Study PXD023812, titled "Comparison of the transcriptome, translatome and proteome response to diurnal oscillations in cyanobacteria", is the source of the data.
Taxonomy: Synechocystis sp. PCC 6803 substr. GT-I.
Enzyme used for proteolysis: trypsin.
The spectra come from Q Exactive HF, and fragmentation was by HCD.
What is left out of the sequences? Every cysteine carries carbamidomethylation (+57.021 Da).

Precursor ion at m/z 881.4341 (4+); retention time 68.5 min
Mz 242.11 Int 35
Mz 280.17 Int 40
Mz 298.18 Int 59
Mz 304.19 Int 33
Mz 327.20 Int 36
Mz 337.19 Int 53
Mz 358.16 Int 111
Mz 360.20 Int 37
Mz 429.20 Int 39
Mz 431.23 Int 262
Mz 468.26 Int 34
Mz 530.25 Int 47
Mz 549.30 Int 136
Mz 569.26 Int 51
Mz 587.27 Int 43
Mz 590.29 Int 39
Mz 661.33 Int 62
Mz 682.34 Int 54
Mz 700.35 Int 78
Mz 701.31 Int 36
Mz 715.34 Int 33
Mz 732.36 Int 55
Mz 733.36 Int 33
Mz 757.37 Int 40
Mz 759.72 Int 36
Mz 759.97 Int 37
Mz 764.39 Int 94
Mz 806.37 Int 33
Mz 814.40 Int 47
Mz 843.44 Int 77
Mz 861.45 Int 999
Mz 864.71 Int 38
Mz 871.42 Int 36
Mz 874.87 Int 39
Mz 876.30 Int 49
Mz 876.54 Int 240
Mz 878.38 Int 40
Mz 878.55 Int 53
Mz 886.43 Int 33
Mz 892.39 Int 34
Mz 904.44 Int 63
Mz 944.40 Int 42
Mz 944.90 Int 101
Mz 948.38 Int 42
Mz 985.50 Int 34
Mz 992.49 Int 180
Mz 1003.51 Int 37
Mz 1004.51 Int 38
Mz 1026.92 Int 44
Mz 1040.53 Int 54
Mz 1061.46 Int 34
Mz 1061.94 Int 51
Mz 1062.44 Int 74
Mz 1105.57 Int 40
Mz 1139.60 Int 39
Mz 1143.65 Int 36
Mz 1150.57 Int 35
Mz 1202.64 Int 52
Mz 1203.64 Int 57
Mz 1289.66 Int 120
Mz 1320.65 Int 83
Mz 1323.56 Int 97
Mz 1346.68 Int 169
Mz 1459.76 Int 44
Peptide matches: {"DLEATGLGFVGM(ox)GVSGGEEGALLGPSLMPGGTPAAYK": "fairly high"}
Bonds covered: 16 of 36
From protein: 6-phosphogluconate dehydrogenase, decarboxylating (gnd, P52208)
Organism: Synechocystis sp.
Residues the ladder does not order: D1-E3, G11-L22, P25-S26, G30-T32, P33-K37
Annotated peaks:
549.30 → y5
764.39 → y8
861.45 → y9
431.23 → y9 2+
992.49 → y10
1105.57 → y11
1289.66 → y13
1346.68 → y14
1459.76 → y15
358.16 → b3
429.20 → b4
530.25 → b5
587.27 → b6
700.35 → b7
757.37 → b8
904.44 → b9
1003.51 → b10
843.44 → y9-H2O
569.26 → b6-H2O
682.34 → b7-H2O
886.43 → b9-H2O
985.50 → b10-H2O
242.11 → GPS internal
280.17 → PSL-H2O internal
298.18 → PSL internal
1004.51 → b10 isotope